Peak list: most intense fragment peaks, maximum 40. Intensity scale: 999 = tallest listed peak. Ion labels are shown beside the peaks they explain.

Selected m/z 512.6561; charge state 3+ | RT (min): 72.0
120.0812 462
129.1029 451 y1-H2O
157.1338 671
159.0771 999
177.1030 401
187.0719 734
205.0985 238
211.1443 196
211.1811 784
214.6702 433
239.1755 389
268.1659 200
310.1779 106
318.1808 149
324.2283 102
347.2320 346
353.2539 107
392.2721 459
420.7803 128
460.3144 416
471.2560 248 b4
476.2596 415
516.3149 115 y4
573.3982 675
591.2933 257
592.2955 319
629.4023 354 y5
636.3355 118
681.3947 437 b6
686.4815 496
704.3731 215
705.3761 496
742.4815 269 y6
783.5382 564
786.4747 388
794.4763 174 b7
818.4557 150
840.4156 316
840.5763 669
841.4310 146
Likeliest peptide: KDNIPLILLQQIK - 0.90
Calculated mass: 1534.9447 Da
Precursor mass error: +1.2 ppm
Matched intensity: 14%
Bonds covered: 5 of 12
Observed mass: 1534.946 Da
Order not fixed by the main ion series: K1-I4, P5-L6, Q10-K13

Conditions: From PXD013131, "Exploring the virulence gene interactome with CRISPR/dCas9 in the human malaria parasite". The sample originates from Plasmodium falciparum 3D7. Sample conditions: strain: 3D7. Digested with trypsin. Instrument = Q Exactive HF-X; fragmentation = HCD.